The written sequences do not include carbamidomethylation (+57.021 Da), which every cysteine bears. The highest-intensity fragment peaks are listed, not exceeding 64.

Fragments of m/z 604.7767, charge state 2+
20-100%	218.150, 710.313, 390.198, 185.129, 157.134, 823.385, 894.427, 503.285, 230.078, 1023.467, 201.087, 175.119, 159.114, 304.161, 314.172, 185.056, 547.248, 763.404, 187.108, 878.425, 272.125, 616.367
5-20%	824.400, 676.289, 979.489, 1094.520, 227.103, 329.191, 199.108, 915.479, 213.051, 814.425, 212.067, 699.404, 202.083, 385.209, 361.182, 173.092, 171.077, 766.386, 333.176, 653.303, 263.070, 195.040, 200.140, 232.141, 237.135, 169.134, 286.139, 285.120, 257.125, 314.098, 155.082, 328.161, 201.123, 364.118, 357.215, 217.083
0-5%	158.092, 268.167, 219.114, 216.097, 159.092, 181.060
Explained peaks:
218.150,y2 +AK
333.176,y3 +D
390.198,y4 +G
503.285,y5 +L
616.367,y6 +L
763.404,y7 +M(ox)
878.425,y8 +D
979.489,y9 +T
230.078,b2 +DN
200.140,y2-H2O
201.123,y2-NH3
699.404,y7-CH4SO
915.479,y9-CH4SO
212.067,b2-H2O
213.051,b2-NH3
314.098,b3-NH3
202.083,a2
286.139,internal LGD
364.118,internal TDM(ox)
Shortlist:
1. DNTDM(ox)LLGDAK [0.99]
Mods: oxidation on M5
Elemental formula: C48H81N13O21S
Theoretical neutral mass: 1207.5391 Da
Precursor error: -0.2 ppm
Intensity explained: 34%
Bond coverage: 8 of 10
Precursor neutral mass: 1207.539 Da
Residues the ladder does not order: D1-N2, A10-K11

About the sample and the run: Recorded for this sample: organism: Thalassiosira pseudonana; strain: CCMP1335; material: whole cells; treatment: cobalt added (no zinc); time: log phase; medium: EDTA-buffered trace metal seawater medium. Enzymatic digestion was performed using trypsin. Instrument for these spectra: Q Exactive.